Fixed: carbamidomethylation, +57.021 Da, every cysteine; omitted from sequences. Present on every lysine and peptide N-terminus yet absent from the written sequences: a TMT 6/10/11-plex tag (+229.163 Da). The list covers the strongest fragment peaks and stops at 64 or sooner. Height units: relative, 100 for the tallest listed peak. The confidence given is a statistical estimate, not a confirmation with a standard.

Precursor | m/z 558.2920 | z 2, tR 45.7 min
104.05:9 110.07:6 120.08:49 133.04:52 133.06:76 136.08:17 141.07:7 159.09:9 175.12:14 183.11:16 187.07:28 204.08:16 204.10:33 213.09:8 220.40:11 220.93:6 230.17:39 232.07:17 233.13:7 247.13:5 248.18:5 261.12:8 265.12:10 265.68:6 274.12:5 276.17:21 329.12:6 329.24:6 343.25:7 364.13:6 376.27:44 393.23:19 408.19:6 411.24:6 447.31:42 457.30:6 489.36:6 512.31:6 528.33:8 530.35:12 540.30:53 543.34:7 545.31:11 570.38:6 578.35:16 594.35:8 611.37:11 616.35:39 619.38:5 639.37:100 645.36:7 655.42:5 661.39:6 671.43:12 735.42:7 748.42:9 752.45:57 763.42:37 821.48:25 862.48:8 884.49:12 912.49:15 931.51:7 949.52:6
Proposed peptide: YFVLCAN
Confidence: 98%
Alternative assignments: none
Modified residues: only the fixed ones | Elemental formula: C49[13C]4H79N10[15N]O13S | Monoisotopic mass: 1114.5684 Da | Share of listed intensity explained: 54% | Source protein: Homoserine O-acetyltransferase (metXA, A0ABX6NGB7) | Protein positions: 102-108 | Protein's organism: Oceanidesulfovibrio marinus | Neutral mass: 1114.569 Da | Residues the ladder does not order: none
Peak annotations: {"immonium F": 120.08, "immonium C(cam)": 133.04, "y1": 133.06, "immonium Y": 136.08, "y2-NH3": 187.07, "int. CA-CO": 204.08, "y2": 204.10, "tag ion": 230.17, "int. CA": 232.07, "int. LC": 274.12, "y3": 364.13, "b1": 393.23, "a2": 512.31, "b2": 540.30, "a3": 611.37, "b3": 639.37, "b4": 752.45, "a5": 884.49, "b5": 912.49}

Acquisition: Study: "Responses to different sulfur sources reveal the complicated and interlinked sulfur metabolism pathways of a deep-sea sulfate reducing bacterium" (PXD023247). Material from Oceanidesulfovibrio marinus was analysed. Sample conditions: run type: fraction series; strain: CS1; material: cells. Digestion protease: trypsin. The spectra come from Q Exactive Plus, and fragmentation was by HCD.